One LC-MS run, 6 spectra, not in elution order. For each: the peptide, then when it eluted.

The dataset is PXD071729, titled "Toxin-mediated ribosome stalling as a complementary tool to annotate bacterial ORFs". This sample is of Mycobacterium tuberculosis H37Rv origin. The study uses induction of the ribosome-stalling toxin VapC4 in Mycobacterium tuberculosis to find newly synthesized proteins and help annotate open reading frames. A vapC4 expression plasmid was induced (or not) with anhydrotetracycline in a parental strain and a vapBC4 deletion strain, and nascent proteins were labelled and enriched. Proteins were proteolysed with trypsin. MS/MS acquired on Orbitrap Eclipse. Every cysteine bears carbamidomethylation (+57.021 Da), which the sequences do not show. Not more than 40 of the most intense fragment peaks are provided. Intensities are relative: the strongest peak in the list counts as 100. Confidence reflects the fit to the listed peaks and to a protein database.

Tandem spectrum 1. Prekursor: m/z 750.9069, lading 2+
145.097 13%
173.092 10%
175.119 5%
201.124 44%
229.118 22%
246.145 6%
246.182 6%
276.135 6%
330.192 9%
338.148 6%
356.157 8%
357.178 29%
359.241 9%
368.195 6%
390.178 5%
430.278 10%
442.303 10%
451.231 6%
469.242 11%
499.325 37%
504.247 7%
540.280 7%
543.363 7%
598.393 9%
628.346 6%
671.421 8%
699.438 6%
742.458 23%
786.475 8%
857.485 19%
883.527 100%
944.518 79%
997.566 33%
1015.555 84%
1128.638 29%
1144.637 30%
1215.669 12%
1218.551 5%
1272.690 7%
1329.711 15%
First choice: DLQFNPSTVGPVVK
Probability correct: 99%
What each peak is:
145.097 13% = unknown
173.092 10% = unknown
175.119 5% = unknown
201.124 44% = a2
229.118 22% = b2
246.145 6% = unknown
246.182 6% = y2
276.135 6% = int QF
330.192 9% = unknown
338.148 6% = unknown
356.157 8% = unknown
357.178 29% = b3
359.241 9% = unknown
368.195 6% = unknown
390.178 5% = int QFN
430.278 10% = unknown
442.303 10% = y4
451.231 6% = unknown
469.242 11% = unknown
499.325 37% = y5
504.247 7% = b4
540.280 7% = unknown
543.363 7% = unknown
598.393 9% = y6
628.346 6% = y12-NH3 2+
671.421 8% = unknown
699.438 6% = y7
742.458 23% = unknown
786.475 8% = y8
857.485 19% = unknown
883.527 100% = y9
944.518 79% = unknown
997.566 33% = y10
1015.555 84% = unknown
1128.638 29% = unknown
1144.637 30% = y11
1215.669 12% = unknown
1218.551 5% = unknown
1272.690 7% = y12
1329.711 15% = unknown
Probably co-isolated: TAGGSLASDAQLAALR (2+), giving b2 173.092, y1 175.119, y3 359.241, y4 430.278, y5 543.363, y6 671.421, y7 742.458, y8 857.485, y9 944.518, y10 1015.555, y11 1128.638, y12 1215.669, y14 1329.711
Recorded at 124.2 min

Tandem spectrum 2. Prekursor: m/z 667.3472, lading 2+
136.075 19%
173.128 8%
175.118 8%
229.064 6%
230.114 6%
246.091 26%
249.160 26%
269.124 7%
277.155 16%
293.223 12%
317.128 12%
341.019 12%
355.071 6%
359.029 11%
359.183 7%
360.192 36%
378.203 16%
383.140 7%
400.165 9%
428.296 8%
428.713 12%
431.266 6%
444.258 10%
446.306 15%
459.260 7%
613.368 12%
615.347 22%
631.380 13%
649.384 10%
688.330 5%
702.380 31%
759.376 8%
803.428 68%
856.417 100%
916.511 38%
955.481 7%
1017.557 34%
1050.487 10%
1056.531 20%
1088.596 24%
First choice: MNATLTSPELTR
Probability correct: 90%
What each peak is:
136.075 19% = unknown
173.128 8% = unknown
175.118 8% = y1
229.064 6% = b2-NH3
230.114 6% = unknown
246.091 26% = b2
249.160 26% = unknown
269.124 7% = unknown
277.155 16% = unknown
293.223 12% = unknown
317.128 12% = b3
341.019 12% = unknown
355.071 6% = unknown
359.029 11% = unknown
359.183 7% = unknown
360.192 36% = unknown
378.203 16% = unknown
383.140 7% = unknown
400.165 9% = b4-H2O
428.296 8% = unknown
428.713 12% = unknown
431.266 6% = unknown
444.258 10% = unknown
446.306 15% = unknown
459.260 7% = unknown
613.368 12% = unknown
615.347 22% = y5
631.380 13% = unknown
649.384 10% = unknown
688.330 5% = unknown
702.380 31% = y6
759.376 8% = unknown
803.428 68% = y7
856.417 100% = unknown
916.511 38% = y8
955.481 7% = unknown
1017.557 34% = y9
1050.487 10% = unknown
1056.531 20% = unknown
1088.596 24% = y10
Probably co-isolated: YLTVPAEDATPR (2+), giving b2 277.155, b3 378.203, y4 444.258, y6 688.330, y8 856.417, y9 955.481, y10 1056.531
Recorded at 113.5 min

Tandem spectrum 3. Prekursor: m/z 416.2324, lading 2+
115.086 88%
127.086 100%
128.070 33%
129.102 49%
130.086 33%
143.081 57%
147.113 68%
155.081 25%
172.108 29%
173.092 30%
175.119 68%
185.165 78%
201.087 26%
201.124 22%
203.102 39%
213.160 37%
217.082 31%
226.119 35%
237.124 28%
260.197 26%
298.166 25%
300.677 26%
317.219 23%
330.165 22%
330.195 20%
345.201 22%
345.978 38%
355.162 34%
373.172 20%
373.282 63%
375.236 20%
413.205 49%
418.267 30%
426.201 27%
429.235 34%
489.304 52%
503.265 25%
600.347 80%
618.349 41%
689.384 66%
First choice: AAAEATAVK
Probability correct: 99%
What each peak is:
115.086 88% = a2
127.086 100% = unknown
128.070 33% = unknown
129.102 49% = y1-H2O
130.086 33% = y1-NH3
143.081 57% = b2
147.113 68% = y1
155.081 25% = unknown
172.108 29% = unknown
173.092 30% = unknown
175.119 68% = unknown
185.165 78% = unknown
201.087 26% = unknown
201.124 22% = y4-NH3 2+
203.102 39% = unknown
213.160 37% = unknown
217.082 31% = unknown
226.119 35% = unknown
237.124 28% = unknown
260.197 26% = unknown
298.166 25% = unknown
300.677 26% = unknown
317.219 23% = y3
330.165 22% = unknown
330.195 20% = unknown
345.201 22% = unknown
345.978 38% = unknown
355.162 34% = unknown
373.172 20% = int AEAT
373.282 63% = unknown
375.236 20% = unknown
413.205 49% = unknown
418.267 30% = y4
426.201 27% = unknown
429.235 34% = unknown
489.304 52% = y5
503.265 25% = unknown
600.347 80% = unknown
618.349 41% = y6
689.384 66% = y7
Recorded at 73.9 min

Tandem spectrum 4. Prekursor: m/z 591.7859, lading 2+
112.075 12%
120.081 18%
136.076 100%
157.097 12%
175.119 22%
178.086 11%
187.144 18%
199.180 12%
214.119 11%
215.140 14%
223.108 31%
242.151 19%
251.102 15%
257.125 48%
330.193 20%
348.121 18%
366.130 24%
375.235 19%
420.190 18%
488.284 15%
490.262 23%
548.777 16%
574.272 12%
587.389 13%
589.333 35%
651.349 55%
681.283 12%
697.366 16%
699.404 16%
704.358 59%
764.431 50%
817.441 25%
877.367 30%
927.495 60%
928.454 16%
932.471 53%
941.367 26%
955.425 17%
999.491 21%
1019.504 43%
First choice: YSDLDVDTVR
Probability correct: 99%
What each peak is:
112.075 12% = unknown
120.081 18% = unknown
136.076 100% = Y immonium
157.097 12% = unknown
175.119 22% = y1
178.086 11% = unknown
187.144 18% = unknown
199.180 12% = unknown
214.119 11% = unknown
215.140 14% = unknown
223.108 31% = a2
242.151 19% = unknown
251.102 15% = b2
257.125 48% = unknown
330.193 20% = unknown
348.121 18% = b3-H2O
366.130 24% = b3
375.235 19% = y3
420.190 18% = unknown
488.284 15% = unknown
490.262 23% = y4
548.777 16% = unknown
574.272 12% = unknown
587.389 13% = unknown
589.333 35% = y5
651.349 55% = unknown
681.283 12% = unknown
697.366 16% = unknown
699.404 16% = unknown
704.358 59% = y6
764.431 50% = unknown
817.441 25% = y7
877.367 30% = unknown
927.495 60% = unknown
928.454 16% = unknown
932.471 53% = y8
941.367 26% = unknown
955.425 17% = unknown
999.491 21% = unknown
1019.504 43% = y9
Recorded at 106.2 min

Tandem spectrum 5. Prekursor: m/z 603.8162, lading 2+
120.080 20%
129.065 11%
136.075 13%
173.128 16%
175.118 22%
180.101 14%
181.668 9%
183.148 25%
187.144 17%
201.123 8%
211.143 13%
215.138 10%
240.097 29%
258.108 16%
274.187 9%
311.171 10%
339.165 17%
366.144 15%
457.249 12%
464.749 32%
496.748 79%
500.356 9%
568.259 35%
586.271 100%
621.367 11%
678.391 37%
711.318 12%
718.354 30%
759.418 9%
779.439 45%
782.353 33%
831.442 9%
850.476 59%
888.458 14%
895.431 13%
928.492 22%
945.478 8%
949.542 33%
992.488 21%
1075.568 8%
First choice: LTPLAM(ox)EM(ox)LR
Probability correct: 99%
What each peak is:
120.080 20% = unknown
129.065 11% = unknown
136.075 13% = unknown
173.128 16% = unknown
175.118 22% = y1
180.101 14% = unknown
181.668 9% = unknown
183.148 25% = unknown
187.144 17% = a2
201.123 8% = unknown
211.143 13% = unknown
215.138 10% = b2
240.097 29% = unknown
258.108 16% = unknown
274.187 9% = unknown
311.171 10% = unknown
339.165 17% = unknown
366.144 15% = unknown
457.249 12% = unknown
464.749 32% = y8-CH4SO 2+
496.748 79% = y8 2+
500.356 9% = unknown
568.259 35% = unknown
586.271 100% = unknown
621.367 11% = unknown
678.391 37% = unknown
711.318 12% = y5
718.354 30% = y6-CH4SO
759.418 9% = unknown
779.439 45% = unknown
782.353 33% = y6
831.442 9% = y7-CH4SO
850.476 59% = unknown
888.458 14% = unknown
895.431 13% = y7
928.492 22% = y8-CH4SO
945.478 8% = unknown
949.542 33% = unknown
992.488 21% = y8
1075.568 8% = unknown
Recorded at 123.5 min

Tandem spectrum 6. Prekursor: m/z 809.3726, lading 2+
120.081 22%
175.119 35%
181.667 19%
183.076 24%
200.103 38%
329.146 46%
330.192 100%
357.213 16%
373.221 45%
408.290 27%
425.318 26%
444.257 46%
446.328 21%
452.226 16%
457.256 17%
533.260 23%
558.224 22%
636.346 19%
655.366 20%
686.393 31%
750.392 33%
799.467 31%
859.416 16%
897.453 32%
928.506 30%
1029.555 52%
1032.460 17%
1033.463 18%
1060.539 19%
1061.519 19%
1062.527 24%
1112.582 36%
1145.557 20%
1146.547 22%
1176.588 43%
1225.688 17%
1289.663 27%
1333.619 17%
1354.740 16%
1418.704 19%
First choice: (pyro)-QALDM(ox)YFNLANYR
Probability correct: 99%
What each peak is:
120.081 22% = F immonium
175.119 35% = y1
181.667 19% = unknown
183.076 24% = b2
200.103 38% = unknown
329.146 46% = unknown
330.192 100% = unknown
357.213 16% = unknown
373.221 45% = unknown
408.290 27% = unknown
425.318 26% = unknown
444.257 46% = unknown
446.328 21% = unknown
452.226 16% = y3
457.256 17% = unknown
533.260 23% = unknown
558.224 22% = b5
636.346 19% = y5
655.366 20% = unknown
686.393 31% = unknown
750.392 33% = y6
799.467 31% = unknown
859.416 16% = unknown
897.453 32% = y7
928.506 30% = unknown
1029.555 52% = unknown
1032.460 17% = unknown
1033.463 18% = unknown
1060.539 19% = unknown
1061.519 19% = unknown
1062.527 24% = unknown
1112.582 36% = unknown
1145.557 20% = unknown
1146.547 22% = unknown
1176.588 43% = unknown
1225.688 17% = unknown
1289.663 27% = unknown
1333.619 17% = unknown
1354.740 16% = unknown
1418.704 19% = unknown
Recorded at 122.0 min